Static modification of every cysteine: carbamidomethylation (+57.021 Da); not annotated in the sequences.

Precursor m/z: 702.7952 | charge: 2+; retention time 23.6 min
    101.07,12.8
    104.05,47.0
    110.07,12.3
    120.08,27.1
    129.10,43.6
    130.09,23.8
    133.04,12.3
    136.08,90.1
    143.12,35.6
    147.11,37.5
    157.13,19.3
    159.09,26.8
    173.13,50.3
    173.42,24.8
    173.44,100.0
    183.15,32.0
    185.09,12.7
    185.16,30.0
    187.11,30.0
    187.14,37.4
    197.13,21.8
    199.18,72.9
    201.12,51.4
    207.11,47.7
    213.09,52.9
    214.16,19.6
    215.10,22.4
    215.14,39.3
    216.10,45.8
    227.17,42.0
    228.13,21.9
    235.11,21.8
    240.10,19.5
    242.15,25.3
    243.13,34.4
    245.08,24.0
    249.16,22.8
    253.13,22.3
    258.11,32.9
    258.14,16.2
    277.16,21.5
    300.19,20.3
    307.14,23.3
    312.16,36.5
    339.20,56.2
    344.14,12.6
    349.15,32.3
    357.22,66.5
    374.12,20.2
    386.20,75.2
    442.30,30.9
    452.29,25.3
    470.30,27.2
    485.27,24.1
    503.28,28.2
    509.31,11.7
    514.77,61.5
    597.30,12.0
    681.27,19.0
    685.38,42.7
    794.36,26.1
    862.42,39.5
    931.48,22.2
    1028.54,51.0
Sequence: AYNMMLDCVCK [near certain, 99%]
Calculated mass: 1403.5706 Da | Error: +3.7 ppm | Bonds covered: 6 of 10 | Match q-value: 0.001 | Measured neutral mass: 1403.576 Da
Fragment ions: 104.05 [M immonium]; 129.10 [y1-H2O]; 130.09 [y1-NH3]; 133.04 [C(cam) immonium]; 136.08 [Y immonium]; 147.11 [y1]; 207.11 [a2]; 235.11 [b2]; 307.14 [y2]; 349.15 [b3]; 681.27 [y5]; 794.36 [y6]

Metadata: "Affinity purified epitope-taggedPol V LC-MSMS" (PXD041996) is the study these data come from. Sampled organism(s): Arabidopsis thaliana. Enzymatic digestion was performed using trypsin. Which instrument and fragmentation? Q Exactive and HCD.